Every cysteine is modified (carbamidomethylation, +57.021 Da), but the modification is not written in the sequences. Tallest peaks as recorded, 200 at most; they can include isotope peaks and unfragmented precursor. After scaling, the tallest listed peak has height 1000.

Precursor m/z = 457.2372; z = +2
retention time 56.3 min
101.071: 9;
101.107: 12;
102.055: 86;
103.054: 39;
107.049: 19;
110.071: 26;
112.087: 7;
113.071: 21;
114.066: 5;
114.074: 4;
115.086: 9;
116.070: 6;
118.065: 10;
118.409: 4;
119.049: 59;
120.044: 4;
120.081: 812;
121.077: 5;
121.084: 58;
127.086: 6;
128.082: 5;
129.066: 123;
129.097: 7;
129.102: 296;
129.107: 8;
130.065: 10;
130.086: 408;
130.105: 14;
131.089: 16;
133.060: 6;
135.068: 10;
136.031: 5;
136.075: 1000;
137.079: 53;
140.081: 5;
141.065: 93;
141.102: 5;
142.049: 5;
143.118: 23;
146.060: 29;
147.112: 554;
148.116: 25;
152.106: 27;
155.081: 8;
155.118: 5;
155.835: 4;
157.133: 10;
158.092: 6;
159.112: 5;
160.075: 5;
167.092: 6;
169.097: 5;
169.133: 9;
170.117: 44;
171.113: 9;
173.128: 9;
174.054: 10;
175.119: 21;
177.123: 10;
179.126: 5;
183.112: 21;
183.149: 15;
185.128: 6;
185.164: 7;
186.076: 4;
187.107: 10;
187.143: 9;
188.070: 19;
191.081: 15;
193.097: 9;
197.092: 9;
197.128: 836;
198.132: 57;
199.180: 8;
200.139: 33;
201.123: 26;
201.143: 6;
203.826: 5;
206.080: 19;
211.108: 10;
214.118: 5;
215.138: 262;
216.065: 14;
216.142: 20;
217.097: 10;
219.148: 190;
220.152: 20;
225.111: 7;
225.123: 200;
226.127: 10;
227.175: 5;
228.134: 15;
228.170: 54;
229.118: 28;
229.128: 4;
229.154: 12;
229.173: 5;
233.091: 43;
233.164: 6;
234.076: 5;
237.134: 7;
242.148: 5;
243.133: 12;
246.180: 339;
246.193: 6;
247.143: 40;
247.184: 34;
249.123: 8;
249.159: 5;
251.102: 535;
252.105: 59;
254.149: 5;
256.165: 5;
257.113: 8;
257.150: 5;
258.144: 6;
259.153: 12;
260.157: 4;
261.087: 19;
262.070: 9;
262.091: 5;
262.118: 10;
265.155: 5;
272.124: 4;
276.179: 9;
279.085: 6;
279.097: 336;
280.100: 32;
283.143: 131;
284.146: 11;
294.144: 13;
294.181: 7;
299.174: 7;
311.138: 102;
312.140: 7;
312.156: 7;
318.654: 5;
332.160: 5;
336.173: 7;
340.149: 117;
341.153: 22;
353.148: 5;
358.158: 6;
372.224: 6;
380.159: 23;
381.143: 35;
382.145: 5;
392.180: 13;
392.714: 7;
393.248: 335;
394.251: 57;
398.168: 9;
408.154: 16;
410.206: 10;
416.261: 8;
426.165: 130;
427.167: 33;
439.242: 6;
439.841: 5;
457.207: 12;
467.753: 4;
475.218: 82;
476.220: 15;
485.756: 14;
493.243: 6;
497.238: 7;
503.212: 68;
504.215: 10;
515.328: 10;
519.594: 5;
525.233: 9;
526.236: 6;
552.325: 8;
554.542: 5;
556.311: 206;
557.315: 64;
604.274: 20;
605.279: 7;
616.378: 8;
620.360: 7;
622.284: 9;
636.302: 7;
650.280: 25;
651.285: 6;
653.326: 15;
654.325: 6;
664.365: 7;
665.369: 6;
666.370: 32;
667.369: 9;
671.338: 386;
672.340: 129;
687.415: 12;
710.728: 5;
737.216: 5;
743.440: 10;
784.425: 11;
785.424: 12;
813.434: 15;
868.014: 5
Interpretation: ELDYFVK, 99%
Elemental formula: C44H64N8O13 | Error: +0.6 ppm | Intensity explained: 74% | Bonds covered: 6 of 6 | Taxon: Brugia malayi | Measured neutral mass: 912.460 Da
Labelled peaks: 101.107 immonium K; 102.055 a1; 120.081 immonium F; 121.084 immonium F iso1; 129.102 y1-H2O; 130.086 y1-NH3; 131.089 y1-NH3 iso1; 136.075 immonium Y; 137.079 immonium Y iso1; 147.112 y1; 148.116 y1 iso1; 201.123 internal-LD-CO; 215.138 a2; 216.142 a2 iso1; 219.148 internal-FV-CO; 220.152 internal-FV-CO iso1; 225.123 b2-H2O; 226.127 b2-H2O iso1; 228.170 y2-H2O; 229.118 internal-LD; 229.154 y2-NH3; 243.133 b2; 246.180 y2; 247.143 internal-FV; 247.184 y2 iso1; 251.102 internal-DY-CO; 252.105 internal-DY-CO iso1; 279.097 internal-DY; 280.100 internal-DY iso1; 283.143 internal-YF-CO; 284.146 internal-YF-CO iso1; 311.138 internal-YF; 312.140 internal-YF iso1; 336.173 y5²⁺; 340.149 b3-H2O; 341.153 b3-H2O iso1; 358.158 b3; 392.180 internal-LDY; 392.714 y6²⁺; 393.248 y3; 394.251 y3 iso1; 410.206 internal-YFV; 426.165 internal-DYF; 427.167 internal-DYF iso1; 503.212 b4-H2O; 504.215 b4-H2O iso1; 525.233 internal-DYFV; 526.236 internal-DYFV iso1; 556.311 y4; 557.315 y4 iso1; 650.280 b5-H2O; 651.285 b5-H2O iso1; 653.326 y5-H2O; 654.325 y5-H2O iso1; 671.338 y5; 672.340 y5 iso1; 784.425 y6

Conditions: The material is from Brugia malayi. Sample conditions: material: microfilariae; time: microfilariae; treatment: PNGase F deglycosylation in 18O water; extract: total tryptic peptides (no enrichment). Protein cleavage by trypsin. Peptides were fragmented with HCD and the spectra were recorded on Q Exactive.